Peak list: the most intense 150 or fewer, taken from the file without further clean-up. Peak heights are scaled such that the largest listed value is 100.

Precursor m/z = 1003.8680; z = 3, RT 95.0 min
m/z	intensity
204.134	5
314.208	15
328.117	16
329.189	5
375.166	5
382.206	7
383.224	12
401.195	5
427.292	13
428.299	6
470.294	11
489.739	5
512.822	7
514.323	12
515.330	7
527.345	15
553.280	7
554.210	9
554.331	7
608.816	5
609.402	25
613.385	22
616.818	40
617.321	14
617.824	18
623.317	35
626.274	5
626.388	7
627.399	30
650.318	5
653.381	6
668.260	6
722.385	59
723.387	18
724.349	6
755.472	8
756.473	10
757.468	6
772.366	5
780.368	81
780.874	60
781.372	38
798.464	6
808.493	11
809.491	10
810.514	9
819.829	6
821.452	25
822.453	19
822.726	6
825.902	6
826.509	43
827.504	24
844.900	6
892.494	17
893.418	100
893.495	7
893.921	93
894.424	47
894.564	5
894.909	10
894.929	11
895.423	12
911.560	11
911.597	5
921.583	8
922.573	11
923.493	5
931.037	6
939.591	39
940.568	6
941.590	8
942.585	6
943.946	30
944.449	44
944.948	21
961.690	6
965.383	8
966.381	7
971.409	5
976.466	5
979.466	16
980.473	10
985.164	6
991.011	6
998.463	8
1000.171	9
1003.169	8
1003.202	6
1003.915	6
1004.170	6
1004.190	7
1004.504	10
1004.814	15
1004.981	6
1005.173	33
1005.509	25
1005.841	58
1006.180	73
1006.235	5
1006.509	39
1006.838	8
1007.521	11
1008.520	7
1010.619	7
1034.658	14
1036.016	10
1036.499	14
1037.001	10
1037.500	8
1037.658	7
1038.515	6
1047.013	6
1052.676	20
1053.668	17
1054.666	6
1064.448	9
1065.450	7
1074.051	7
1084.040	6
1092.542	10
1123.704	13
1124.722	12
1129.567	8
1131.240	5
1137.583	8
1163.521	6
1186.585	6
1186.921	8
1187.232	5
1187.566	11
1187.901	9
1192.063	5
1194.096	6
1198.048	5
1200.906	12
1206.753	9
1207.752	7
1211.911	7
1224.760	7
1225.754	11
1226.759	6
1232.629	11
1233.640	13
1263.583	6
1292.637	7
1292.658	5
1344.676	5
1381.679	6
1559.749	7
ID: TVLLSLQALLATPEPDDPQDAVVANQYK
Estimated confidence: 0.99
PTMs: none | Formula: C134H217N33O45 | Mass error: +3.8 ppm | Bond coverage: 17 of 27 | Measured neutral mass: 3008.582 Da | Residues the ladder does not order: T1-L3, P15-D17, P18-D20, A24-K28
Peak annotations: 314.208 [b3] | 328.117 [int PDD] | 427.292 [b4] | 428.299 [b4 isotope] | 514.323 [b5] | 515.330 [b5 isotope] | 554.210 [int PEPDD] | 609.402 [b6-H2O] | 616.818 [y11 2+] | 617.321 [y11 2+ isotope] | 617.824 [y11 2+ 2nd isotope] | 623.317 [y5] | 627.399 [b6] | 722.385 [y6] | 723.387 [y6 isotope] | 755.472 [b7] | 780.368 [y14 2+] | 780.874 [y14 2+ isotope] | 781.372 [y14 2+ 2nd isotope] | 808.493 [b8-H2O] | 809.491 [b8-H2O isotope] | 821.452 [y7] | 822.453 [y7 isotope] | 826.509 [b8] | 844.900 [y15 2+] | 892.494 [y8] | 893.418 [y16 2+] | 893.495 [y8 isotope] | 893.921 [y16 2+ isotope] | 894.424 [y16 2+ 2nd isotope] | 894.929 [y16 2+ 3rd isotope] | 911.597 [a9] | 921.583 [b9-H2O] | 922.573 [b9-NH3] | 939.591 [b9] | 943.946 [y17 2+] | 944.449 [y17 2+ isotope] | 944.948 [y17 2+ 2nd isotope] | 979.466 [y18 2+] | 1034.658 [b10-H2O] | 1036.016 [y19 2+] | 1052.676 [b10] | 1084.040 [y20-NH3 2+] | 1092.542 [y20 2+] | 1123.704 [b11] | 1206.753 [b12-H2O] | 1207.752 [b12-H2O isotope] | 1224.760 [b12] | 1232.629 [y11] | 1233.640 [y11 isotope] | 1559.749 [y14]

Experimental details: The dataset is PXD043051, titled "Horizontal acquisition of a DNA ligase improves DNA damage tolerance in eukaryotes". The sample comes from Adineta vaga. Sample conditions: material: whole animal soluble protein extract. Protein digestion was performed with trypsin. Instrument for these spectra: timsTOF Pro.